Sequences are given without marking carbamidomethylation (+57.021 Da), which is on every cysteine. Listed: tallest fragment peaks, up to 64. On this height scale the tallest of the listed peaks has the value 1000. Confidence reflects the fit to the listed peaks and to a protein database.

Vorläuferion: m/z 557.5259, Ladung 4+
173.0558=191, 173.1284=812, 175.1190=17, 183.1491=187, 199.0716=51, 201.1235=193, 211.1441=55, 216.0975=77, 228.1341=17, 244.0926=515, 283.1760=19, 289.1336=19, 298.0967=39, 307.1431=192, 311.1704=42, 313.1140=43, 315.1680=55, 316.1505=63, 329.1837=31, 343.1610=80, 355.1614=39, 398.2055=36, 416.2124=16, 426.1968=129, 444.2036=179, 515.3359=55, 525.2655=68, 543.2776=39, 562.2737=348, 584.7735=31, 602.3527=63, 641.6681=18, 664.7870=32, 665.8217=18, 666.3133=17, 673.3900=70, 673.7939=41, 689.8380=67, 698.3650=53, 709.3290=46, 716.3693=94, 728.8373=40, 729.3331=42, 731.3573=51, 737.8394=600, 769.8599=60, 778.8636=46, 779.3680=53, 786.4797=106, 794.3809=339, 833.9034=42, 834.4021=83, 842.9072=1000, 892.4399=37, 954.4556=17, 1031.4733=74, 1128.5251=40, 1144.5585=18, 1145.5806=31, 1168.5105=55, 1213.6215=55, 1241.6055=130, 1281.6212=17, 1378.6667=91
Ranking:
1. SLN[Deamidated]GAVPLGSNAREESSIHCK (99%)
Backbone bonds with an ion: 9 of 20 | Taxon: Homo sapiens | Neutral mass: 2226.074 Da | Order not fixed by the main ion series: S1-L2, G4-V6, S10-E15, S16-I18, C20-K21
Annotated peaks: internal N[Deamidated]G at 173.06, a2 at 173.13, internal PL-CO at 183.15, b2 at 201.12, internal PL at 211.14, internal GAV at 228.13, internal N[Deamidated]GA at 244.09, y2-H2O at 289.13, internal HC at 298.10, y2 at 307.14, b3 at 316.15, internal N[Deamidated]GAV at 343.16, b4-H2O at 355.16, b5-H2O at 426.20, b6-H2O at 525.27, b6 at 543.28, y15+++ at 562.27, y12++ at 709.33, y13-H2O++ at 728.84, y13-NH3++ at 729.33, y6 at 731.36, y13++ at 737.84, y14++ at 794.38, y15-H2O++ at 833.90, y15-NH3++ at 834.40, y15++ at 842.91, b18++ at 892.44

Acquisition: Biological source: Homo sapiens. Conditions of this sample: strain: U2OS; treatment: hydroxyurea; time: 24 h; extract: His10-SUMO-2 conjugate purification (denaturing). For digestion, trypsin was used. Fragmentation | HCD.